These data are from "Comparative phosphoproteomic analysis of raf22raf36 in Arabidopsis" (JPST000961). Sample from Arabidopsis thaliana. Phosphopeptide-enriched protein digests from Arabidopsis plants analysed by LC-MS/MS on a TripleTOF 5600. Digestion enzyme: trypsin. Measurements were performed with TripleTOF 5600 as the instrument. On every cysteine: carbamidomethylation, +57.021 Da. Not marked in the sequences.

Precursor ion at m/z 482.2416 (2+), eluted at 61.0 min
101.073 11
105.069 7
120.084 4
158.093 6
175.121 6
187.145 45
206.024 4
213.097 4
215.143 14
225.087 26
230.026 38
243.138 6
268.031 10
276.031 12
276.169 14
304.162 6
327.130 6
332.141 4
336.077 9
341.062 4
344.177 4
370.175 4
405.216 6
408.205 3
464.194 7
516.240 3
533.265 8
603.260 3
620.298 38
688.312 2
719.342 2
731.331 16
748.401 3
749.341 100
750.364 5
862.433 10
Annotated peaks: 175.121 (y1 +R); 276.169 (y2 +T); 405.216 (y3 +E); 533.265 (y4 +Q); 620.298 (y5 +S); 749.341 (y6 +E); 862.433 (y7 +L); 215.143 (b2 +TL); 344.177 (b3 +E); 688.312 (b6 +SQE); 158.093 (y1-NH3); 516.240 (y4-NH3); 731.331 (y6-H2O); 187.145 (a2)
Shortlist:
  TLESQETR: 0.99
Modified residues: none
Molecular formula: C38H66N12O17
Theoretical neutral mass: 962.4669 Da
Precursor error: +1.8 ppm
Intensity explained: 60%
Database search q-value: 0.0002
Order not fixed by the main ion series: none